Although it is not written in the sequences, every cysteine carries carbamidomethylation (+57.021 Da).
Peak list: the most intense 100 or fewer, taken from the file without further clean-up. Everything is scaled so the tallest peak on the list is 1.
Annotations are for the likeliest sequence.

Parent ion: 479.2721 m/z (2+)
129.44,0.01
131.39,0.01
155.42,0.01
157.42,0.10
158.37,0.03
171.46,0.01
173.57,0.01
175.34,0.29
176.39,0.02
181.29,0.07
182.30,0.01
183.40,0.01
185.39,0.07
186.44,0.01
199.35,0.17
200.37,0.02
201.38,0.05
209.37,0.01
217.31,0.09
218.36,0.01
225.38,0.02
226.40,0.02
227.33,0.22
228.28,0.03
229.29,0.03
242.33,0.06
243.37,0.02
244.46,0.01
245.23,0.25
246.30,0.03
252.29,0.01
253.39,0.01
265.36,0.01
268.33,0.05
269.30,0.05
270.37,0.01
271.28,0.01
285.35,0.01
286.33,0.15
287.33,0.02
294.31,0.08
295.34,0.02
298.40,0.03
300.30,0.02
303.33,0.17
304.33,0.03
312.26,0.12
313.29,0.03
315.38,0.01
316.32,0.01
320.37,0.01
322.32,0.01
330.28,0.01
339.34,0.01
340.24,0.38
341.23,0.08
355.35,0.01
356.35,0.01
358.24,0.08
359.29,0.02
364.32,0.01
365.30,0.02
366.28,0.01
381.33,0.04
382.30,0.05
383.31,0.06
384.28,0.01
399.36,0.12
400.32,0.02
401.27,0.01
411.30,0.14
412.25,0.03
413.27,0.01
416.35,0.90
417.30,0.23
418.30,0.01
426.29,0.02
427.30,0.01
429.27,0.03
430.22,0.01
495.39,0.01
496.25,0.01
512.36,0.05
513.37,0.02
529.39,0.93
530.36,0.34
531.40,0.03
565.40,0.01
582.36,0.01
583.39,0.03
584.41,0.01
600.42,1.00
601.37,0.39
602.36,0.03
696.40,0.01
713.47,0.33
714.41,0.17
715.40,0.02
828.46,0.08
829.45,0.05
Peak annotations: 175.34 -> y1, 303.33 -> y2, 416.35 -> y3, 529.39 -> y4, 600.42 -> y5, 713.47 -> y6, 828.46 -> y7, 245.23 -> b2, 358.24 -> b3, 429.27 -> b4, 286.33 -> y2-NH3, 399.36 -> y3-NH3, 512.36 -> y4-NH3, 583.39 -> y5-NH3, 227.33 -> b2-H2O, 340.24 -> b3-H2O, 411.30 -> b4-H2O, 217.31 -> a2, 359.29 -> b3 13C, 400.32 -> y3-NH3 13C, 412.25 -> b4-H2O 13C, 417.30 -> y3 13C, 430.22 -> b4 13C, 513.37 -> y4-NH3 13C, 530.36 -> y4 13C, 584.41 -> y5-NH3 13C, 601.37 -> y5 13C, 714.41 -> y6 13C, 829.45 -> y7 13C
Best match: EDLAILQR
Probability correct: 0.99
Modifications: none | Chemical formula: C41H72N12O14 | Monoisotopic mass: 956.5291 Da | Mass error: +0.6 ppm | Intensity explained: 77% | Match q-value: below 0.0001 | Neutral mass: 956.530 Da | Order not shown by the fragments: none

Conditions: Species: Trichodesmium erythraeum IMS101. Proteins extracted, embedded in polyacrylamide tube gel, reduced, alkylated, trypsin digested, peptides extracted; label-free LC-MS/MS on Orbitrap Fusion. The sample: strain: IMS101. Enzyme used for proteolysis: trypsin. Instrument: Orbitrap Fusion. The fragment scans are low resolution (about ±0.5 m/z).